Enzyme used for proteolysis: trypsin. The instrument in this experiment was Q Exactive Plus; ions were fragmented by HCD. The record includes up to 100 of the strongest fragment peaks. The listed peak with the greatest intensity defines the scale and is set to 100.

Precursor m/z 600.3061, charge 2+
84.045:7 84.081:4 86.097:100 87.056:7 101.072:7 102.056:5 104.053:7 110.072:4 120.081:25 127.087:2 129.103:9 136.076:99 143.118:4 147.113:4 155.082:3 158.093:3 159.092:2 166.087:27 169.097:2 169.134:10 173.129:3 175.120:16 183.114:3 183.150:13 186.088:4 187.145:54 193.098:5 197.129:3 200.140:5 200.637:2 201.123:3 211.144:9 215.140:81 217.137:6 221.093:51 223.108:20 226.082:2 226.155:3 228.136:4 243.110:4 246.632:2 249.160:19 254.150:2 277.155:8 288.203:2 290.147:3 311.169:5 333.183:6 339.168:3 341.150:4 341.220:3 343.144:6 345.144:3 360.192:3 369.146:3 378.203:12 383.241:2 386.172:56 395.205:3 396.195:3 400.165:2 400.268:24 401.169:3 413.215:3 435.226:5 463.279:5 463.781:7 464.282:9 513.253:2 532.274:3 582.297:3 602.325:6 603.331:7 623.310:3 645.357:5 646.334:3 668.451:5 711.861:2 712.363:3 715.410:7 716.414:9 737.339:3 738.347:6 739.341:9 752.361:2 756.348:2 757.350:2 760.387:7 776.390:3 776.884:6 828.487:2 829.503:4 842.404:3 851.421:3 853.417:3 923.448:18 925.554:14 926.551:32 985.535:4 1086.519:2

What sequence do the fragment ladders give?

From precursor m/z 600.3061 and charge 2+, the neutral mass comes to 1198.598 Da.

y-ion series, C-terminus onward, starting at 19.018 (water plus a proton):
y1 175.120: +156.102 = R
y2 290.147: +115.027 = D
y4 532.274: +242.127 = a mass that would fit E + L/I, or K + N
y5 645.357: +113.083 = L/I
y6 760.387: +115.030 = D
y7 923.448: +163.061 = Y
y8 1086.519: +163.071 = Y
Intact peptide (MH+) less the final y ion: 113.09 = L/I

Partial sequence: LYYDL[242.127 Da]DR. L stands for leucine or isoleucine, which have the same mass.

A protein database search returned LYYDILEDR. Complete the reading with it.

242.127 Da is LE, whose residues add up to 242.127.
Whole peptide: calculated 1198.587 Da, measured 1198.598.

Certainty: 99%
Peak annotations:
175.120: y(1)
290.147: y(2)
532.274: y(4)
645.357: y(5)
760.387: y(6)
923.448: y(7)
1086.519: y(8)
277.155: b(2)
158.093: y(1)-NH3
249.160: a(2)
84.045: imm. E-H2O
86.097: imm. L/I
102.056: imm. E
136.076: imm. Y